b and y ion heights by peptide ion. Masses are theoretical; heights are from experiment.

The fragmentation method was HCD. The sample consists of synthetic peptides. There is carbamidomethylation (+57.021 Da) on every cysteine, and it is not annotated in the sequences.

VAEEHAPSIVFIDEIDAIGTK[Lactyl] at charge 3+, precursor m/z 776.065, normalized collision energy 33
110.071:24[y1++] 171.113:32[b2] 300.155:66[b3] 411.193:23[b8++] 429.198:19[b4] 637.294:51[b6] 821.379:27[b8] 934.463:68[b9]
1033.505:100[y9] 1033.531:100[b10] 1146.589:22[y10] 1180.600:19[b11] 1293.657:18[y11]

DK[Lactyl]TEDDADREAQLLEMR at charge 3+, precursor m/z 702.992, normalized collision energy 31
175.119:32[y1] 218.105:2[y3++] 274.647:1[y4++] 306.159:18[y2] 316.150:32[b2] 417.198:9[b3] 430.737:1[y7++] 435.202:6[y3]
495.258:1[y8++] 546.241:1[b4] 548.286:4[y4] 573.308:11[y9++] 624.255:1[b10++] 630.822:4[y10++] 661.370:2[y5] 666.340:11[y11++]
723.803:1[b12++] 723.854:15[y12++] 776.294:1[b6] 781.367:17[y13++] 789.429:2[y6] 836.887:3[b14++] 845.889:29[y14++] 860.466:2[y7]
896.413:100[y15++] 989.508:1[y8] 996.471:1[y16++] 1247.502:1[b10] 1446.598:1[b12]

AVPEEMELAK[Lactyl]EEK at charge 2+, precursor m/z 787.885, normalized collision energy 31
147.113:100[y1] 171.113:31[b2] 268.166:16[b3] 276.155:26[y2] 397.208:36[b4] 405.198:45[y3] 585.789:15[b10++] 589.784:16[y9++]
605.314:33[y4] 657.291:12[b6] 676.351:20[y5] 702.832:17[y11++] 714.832:3[b12++] 752.366:24[y12++] 918.478:32[y7] 1049.518:16[y8]
1170.571:6[b10] 1178.561:31[y9] 1307.604:18[y10] 1404.656:9[y11] 1428.656:1[b12]

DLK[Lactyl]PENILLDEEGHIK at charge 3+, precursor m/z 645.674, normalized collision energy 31
147.113:21[y1] 229.118:85[b2] 260.197:16[y2] 292.164:3[y5++] 356.685:1[y6++] 385.190:14[b6++] 397.256:11[y3] 414.198:5[y7++]
429.234:100[b3] 441.732:1[b7++] 470.740:5[y8++] 498.274:4[b8++] 526.287:3[b4] 527.282:6[y9++] 554.816:1[b9++] 583.320:28[y5]
583.824:1[y10++] 640.846:6[y11++] 676.851:2[b11++] 741.372:2[b12++] 753.894:47[y13++] 769.373:10[b6] 827.389:83[y7] 853.952:14[y14++]
882.457:37[b7] 940.473:90[y8] 995.541:1[b8] 1053.557:55[y9] 1166.642:6[y10] 1280.684:20[y11] 1409.727:3[y12] 1506.780:1[y13]

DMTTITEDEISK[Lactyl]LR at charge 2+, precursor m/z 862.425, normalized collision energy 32
175.119:57[y1] 247.075:27[b2] 288.203:31[y2] 348.122:12[b3] 488.319:8[y3] 531.277:5[y8++] 575.351:27[y4] 688.435:14[y5]
775.369:2[b13++] 817.478:11[y6] 932.505:26[y7] 1061.547:33[y8] 1162.595:100[y9] 1275.679:18[y10] 1376.727:1[y11] 1477.774:2[y12]

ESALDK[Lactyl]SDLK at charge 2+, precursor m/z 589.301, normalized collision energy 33
147.113:27[y1] 217.082:19[b2] 260.197:33[y2] 288.119:10[b3] 375.224:7[y3] 445.745:6[y7++] 462.256:27[y4] 662.372:25[y5]
777.399:100[y6] 890.483:34[y7] 961.520:23[y8] 1048.552:6[y9]

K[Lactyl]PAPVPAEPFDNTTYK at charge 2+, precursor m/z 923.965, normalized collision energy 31
147.113:10[y1] 298.176:32[b2] 310.176:7[y2] 369.213:100[b3] 411.224:4[y3] 466.266:8[b4] 493.235:1[y8++] 512.271:4[y4]
565.334:23[b5] 593.275:1[y10++] 626.314:12[y5] 641.801:23[y11++] 662.387:1[b6] 718.856:1[b13++] 733.424:1[b7] 739.862:3[y13++]
741.341:5[y6] 823.907:7[y15++] 862.467:11[b8] 888.410:2[y7] 959.520:1[b9] 985.463:18[y8] 1106.588:1[b10] 1114.505:9[y9]
1185.542:3[y10] 1221.615:3[b11] 1282.595:37[y11] 1335.658:2[b12] 1381.663:1[y12] 1436.706:1[b13] 1478.716:19[y13] 1549.753:6[y14]
1646.806:1[y15]

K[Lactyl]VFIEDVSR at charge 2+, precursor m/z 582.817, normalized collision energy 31
175.119:57[y1] 262.151:13[y2] 300.192:34[b2] 359.690:2[y6++] 361.219:11[y3] 447.260:14[b3] 476.246:23[y4] 560.344:1[b4]
605.289:30[y5] 718.373:17[y6] 865.441:100[y7] 964.510:14[y8]

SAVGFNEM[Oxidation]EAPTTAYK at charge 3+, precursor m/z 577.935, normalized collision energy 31
147.113:60[y1] 159.076:70[b2] 258.145:14[b3] 310.176:17[y2] 315.166:10[b4] 340.684:29[y6++] 376.203:2[y7++] 381.213:13[y3]
440.724:3[y8++] 482.261:17[y4] 576.278:7[b6] 583.309:13[y5] 635.785:8[y11++] 680.361:100[y6] 705.320:12[b7] 709.319:1[y12++]
751.398:22[y7] 852.356:5[b8] 880.441:15[y8] 981.398:3[b9] 1027.476:4[y9] 1156.519:2[y10]